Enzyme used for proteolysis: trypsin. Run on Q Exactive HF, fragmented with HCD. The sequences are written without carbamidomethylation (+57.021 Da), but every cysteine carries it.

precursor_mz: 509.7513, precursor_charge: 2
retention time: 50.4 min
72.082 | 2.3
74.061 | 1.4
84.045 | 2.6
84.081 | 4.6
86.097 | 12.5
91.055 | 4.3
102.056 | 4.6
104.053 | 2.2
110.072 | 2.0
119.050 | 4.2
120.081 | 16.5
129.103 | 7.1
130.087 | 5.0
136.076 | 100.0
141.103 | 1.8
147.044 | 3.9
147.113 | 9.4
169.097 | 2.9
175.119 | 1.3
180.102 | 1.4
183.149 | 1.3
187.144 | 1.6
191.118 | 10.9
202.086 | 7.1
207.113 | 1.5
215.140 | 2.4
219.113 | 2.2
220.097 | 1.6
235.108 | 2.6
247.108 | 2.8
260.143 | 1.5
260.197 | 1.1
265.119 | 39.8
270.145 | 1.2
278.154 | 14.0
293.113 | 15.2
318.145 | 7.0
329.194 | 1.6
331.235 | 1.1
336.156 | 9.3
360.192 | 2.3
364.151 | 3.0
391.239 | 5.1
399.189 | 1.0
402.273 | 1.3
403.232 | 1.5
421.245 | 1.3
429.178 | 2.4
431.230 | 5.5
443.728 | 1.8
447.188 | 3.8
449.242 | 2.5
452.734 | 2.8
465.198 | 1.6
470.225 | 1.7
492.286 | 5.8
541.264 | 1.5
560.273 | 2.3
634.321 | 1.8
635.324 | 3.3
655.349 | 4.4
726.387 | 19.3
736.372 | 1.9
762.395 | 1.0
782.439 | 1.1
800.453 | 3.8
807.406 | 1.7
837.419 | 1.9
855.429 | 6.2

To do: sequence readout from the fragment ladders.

Precursor m/z = 509.7513, charge = 2+, neutral mass = 1017.488 Da.

y-ion series, C-terminus onward, starting at 19.018 (water plus a proton):
y1 147.113: +128.095 = K
y2 278.154: +131.041 = M
y3 391.239: +113.085 = L/I
y4 492.286: +101.047 = T
y5 655.349: +163.063 = Y
y6 726.387: +71.038 = A
y7 855.429: +129.042 = E
Between the last y ion and the whole peptide (MH+): 163.07 = Y

b ions: N-terminus first, starting mass one proton (1.007):
b2 293.113: +292.106 = a gap (could be E + Y, in either order)
b3 364.151: +71.038 = A

Answer: the peptide is YEAYTIMK, with calculated mass 1017.484 Da. Note that the steps do not separate L from I.

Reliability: high, 99%
Identified fragments:
- imm. T, 74.061
- imm. E-H2O, 84.045
- imm. K-NH3, 84.081
- imm. L/I, 86.097
- imm. E, 102.056
- imm. M, 104.053
- y1-H2O, 129.103
- y1-NH3, 130.087
- imm. Y, 136.076
- y1, 147.113
- internal TI-CO, 187.144
- internal AY-CO, 207.113
- internal TI, 215.140
- internal AY, 235.108
- y2-H2O, 260.143
- a2, 265.119
- y2, 278.154
- b2, 293.113
- a3, 336.156
- b3, 364.151
- y3, 391.239
- internal AYTI, 449.242
- internal EAYT, 465.198
- y4, 492.286
- y5, 655.349
- y6, 726.387
- y7-H2O, 837.419
- y7, 855.429